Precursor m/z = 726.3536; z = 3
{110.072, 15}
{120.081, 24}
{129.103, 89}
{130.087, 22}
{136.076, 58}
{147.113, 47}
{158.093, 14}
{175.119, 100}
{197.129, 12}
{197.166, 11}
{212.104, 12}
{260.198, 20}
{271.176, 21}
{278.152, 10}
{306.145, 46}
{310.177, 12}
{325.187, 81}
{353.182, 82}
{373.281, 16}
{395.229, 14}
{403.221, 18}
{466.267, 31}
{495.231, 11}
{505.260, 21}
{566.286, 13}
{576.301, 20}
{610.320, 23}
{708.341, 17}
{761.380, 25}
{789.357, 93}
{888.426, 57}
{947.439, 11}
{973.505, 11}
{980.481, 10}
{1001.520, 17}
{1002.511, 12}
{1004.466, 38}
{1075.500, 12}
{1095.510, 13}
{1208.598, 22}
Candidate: MRELGSDVLTAGGEGQAGTAEK
Reliability: very likely
Formula: C88H149N27O35S
Bond coverage: 9 of 21
Source protein: Mitochondrial import receptor subunit tom22 (tom22, Q07335)
Organism: Neurospora crassa
Neutral mass: 2176.039 Da
Fragment ions: 129.103 -> y1-18; 130.087 -> y1-17; 147.113 -> y1; 505.260 -> y5; 576.301 -> y6; 761.380 -> y8; 789.357 -> b7; 888.426 -> b8; 947.439 -> y10; 1004.466 -> y11; 1075.500 -> y12

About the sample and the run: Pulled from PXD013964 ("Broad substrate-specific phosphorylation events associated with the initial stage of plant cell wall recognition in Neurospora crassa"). The sample derives from Neurospora crassa. The peptides result from digestion with trypsin. Run on Q Exactive.